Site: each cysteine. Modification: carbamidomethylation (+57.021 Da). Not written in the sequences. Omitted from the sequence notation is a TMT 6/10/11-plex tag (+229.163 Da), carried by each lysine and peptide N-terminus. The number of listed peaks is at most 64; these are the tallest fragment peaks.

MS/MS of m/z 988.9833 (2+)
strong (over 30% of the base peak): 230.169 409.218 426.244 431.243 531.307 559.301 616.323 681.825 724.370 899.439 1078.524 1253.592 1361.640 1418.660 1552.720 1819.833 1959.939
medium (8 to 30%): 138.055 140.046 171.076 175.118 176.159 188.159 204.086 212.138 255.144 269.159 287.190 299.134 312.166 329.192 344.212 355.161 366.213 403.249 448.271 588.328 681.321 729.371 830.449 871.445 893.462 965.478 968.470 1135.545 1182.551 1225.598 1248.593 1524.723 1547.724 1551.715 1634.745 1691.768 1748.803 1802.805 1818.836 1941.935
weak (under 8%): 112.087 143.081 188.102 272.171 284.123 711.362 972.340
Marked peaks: 175.118 [y1], 272.171 [y2], 329.192 [y3], 426.244 [y4], 724.370 [y7], 965.478 [y10], 1078.524 [y11], 1135.545 [y12], 1248.593 [y13], 1361.640 [y14], 681.321 [y14(2+)], 1418.660 [y15], 287.190 [b1], 344.212 [b2], 431.243 [b3], 559.301 [b4], 616.323 [b5], 729.371 [b6], 899.439 [b8], 1182.551 [b11], 1253.592 [b12], 1551.715 [b15], 255.144 [y2-NH3], 312.166 [y3-NH3], 409.218 [y4-NH3], 711.362 [b6-H2O], 403.249 [a3], 531.307 [a4], 588.328 [a5], 871.445 [a8], 1225.598 [a12], 143.081 [internal-GP[+15.9949]-CO], 171.076 [internal-GP[+15.9949]], 284.123 [internal-GP[+15.9949]P[+15.9949]], 299.134 [internal-QGP[+15.9949]], 355.161 [internal-P[+15.9949]P[+15.9949]GA], 112.087 [imm R-NH3], 230.169 [tag ion]
First choice: GGSQGP[+15.9949]P[+15.9949]GP[+15.9949]P[+15.9949]GAP[+15.9949]GQPGPR
Confidence: moderate, 75%

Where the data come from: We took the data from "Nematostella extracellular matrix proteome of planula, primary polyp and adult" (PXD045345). Biological source: Nematostella vectensis. Experimental condition: material: decellularized mesoglea (extracellular matrix). Enzyme: trypsin. Recorded on Q Exactive.